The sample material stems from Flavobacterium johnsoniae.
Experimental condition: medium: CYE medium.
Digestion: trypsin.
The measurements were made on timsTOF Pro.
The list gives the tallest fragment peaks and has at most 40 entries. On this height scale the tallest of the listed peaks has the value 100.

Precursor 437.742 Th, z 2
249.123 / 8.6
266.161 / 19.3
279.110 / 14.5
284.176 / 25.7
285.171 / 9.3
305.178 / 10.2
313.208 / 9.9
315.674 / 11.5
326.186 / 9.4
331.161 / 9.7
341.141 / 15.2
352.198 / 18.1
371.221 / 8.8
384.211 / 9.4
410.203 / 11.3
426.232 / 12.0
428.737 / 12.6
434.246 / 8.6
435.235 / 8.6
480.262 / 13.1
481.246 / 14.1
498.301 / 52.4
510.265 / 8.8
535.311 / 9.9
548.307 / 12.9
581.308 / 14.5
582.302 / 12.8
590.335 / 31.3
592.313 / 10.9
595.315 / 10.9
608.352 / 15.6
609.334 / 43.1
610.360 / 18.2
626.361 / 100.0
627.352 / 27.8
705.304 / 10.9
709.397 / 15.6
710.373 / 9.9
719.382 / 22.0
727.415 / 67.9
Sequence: FTQTLHK
Match confidence: 0.95
Close rivals: none
Mods: none
Molecular formula: C40H63N11O11
Matched intensity: 53%
Precursor neutral mass: 873.469 Da
Fragment ions: {"b2": 249.123, "y2-H2O": 266.161, "y2": 284.176, "int(TQT)": 331.161, "int(TLH)": 352.198, "prec-H2O^2+": 428.737, "y4": 498.301, "y5-H2O": 608.352, "y5-NH3": 609.334, "y5": 626.361, "y6-H2O": 709.397, "b6-H2O": 710.373, "y6": 727.415}